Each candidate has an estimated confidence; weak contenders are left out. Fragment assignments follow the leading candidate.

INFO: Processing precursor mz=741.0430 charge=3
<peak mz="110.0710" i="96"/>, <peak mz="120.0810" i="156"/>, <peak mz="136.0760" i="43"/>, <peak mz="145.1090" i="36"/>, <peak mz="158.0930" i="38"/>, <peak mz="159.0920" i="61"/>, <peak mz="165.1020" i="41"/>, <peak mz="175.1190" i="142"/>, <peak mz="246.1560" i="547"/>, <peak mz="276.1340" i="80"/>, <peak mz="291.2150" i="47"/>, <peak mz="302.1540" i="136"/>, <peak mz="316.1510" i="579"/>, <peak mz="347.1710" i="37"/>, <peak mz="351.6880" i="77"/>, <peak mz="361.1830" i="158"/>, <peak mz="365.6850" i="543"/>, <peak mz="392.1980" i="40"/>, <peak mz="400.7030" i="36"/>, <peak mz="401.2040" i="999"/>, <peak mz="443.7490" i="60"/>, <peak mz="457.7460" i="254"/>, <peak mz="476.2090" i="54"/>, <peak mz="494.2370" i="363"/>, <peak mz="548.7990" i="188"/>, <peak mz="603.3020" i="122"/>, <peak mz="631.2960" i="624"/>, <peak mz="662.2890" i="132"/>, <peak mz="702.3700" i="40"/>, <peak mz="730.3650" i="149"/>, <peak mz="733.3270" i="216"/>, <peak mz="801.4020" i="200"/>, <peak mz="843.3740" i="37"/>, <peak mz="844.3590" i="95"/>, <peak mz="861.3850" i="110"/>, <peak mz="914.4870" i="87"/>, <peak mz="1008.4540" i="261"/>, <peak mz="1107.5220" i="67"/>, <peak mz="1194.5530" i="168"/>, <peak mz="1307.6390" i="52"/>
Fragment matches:
110.0710 imm(H)
120.0810 imm(F)
145.1090 whole tag
158.0930 y1-NH3
159.0920 imm(W)
175.1190 y1
246.1560 y2
276.1340 int FQ
316.1510 b4(2+)
347.1710 int FQA
361.1830 y3
365.6850 b5(2+)
392.1980 b6-H2O(2+)
401.2040 b6(2+)
457.7460 b7(2+)
476.2090 y4
494.2370 b3
548.7990 b9-H2O(2+)
603.3020 a4
631.2960 b4
662.2890 y5
702.3700 a5
730.3650 b5
733.3270 y6
801.4020 b6
843.3740 y7-H2O
844.3590 y7-NH3
861.3850 y7
914.4870 b7
1008.4540 y8
1107.5220 y9
1194.5530 y10
1307.6390 y11
First choice: [iTRAQ4plex]-FSDHVALLSVFQAWDDAR
Estimated confidence: 99%
Mass error: -0.6 ppm
Cleavages seen: 15 of 17
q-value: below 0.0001
Organism: Mus musculus
Order not shown by the fragments: F1-D3

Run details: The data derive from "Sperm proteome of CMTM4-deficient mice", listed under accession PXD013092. Organism of origin: Mus musculus. Protein cleavage by trypsin. The measurements were made on Q Exactive.